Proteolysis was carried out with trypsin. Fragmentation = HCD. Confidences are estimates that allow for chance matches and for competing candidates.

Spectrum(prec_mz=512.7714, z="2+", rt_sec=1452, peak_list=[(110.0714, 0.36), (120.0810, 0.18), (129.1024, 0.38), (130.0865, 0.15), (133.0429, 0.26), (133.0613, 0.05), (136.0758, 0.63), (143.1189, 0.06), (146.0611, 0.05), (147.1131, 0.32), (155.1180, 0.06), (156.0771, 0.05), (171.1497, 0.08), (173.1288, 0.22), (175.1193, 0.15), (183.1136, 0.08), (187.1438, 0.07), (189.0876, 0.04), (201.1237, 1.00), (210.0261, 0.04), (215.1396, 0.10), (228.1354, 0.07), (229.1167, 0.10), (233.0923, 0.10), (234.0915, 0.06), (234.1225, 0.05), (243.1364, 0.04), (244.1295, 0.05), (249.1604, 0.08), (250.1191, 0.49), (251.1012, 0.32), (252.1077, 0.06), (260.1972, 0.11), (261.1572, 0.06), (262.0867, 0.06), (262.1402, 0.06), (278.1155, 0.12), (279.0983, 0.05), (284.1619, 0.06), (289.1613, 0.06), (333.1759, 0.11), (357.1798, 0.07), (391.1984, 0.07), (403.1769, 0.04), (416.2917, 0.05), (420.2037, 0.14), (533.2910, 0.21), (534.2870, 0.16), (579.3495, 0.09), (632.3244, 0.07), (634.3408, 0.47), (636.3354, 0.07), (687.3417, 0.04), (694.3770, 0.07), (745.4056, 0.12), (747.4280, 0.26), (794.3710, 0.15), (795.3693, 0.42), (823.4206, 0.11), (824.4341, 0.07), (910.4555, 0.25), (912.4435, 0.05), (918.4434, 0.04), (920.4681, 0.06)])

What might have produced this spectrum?
NYITSIADK
Confidence: 0.99
Other contenders: n/a

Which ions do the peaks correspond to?
y1 147.1131 | y2 262.1402 | y3 333.1759 | y5 533.2910 | y6 634.3408 | y7 747.4280 | b2 278.1155 | b3 391.1984 | y1-H2O 129.1024 | y1-NH3 130.0865 | y2-H2O 244.1295 | a2 250.1191 | Y immonium 136.0758

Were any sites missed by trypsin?
Zero.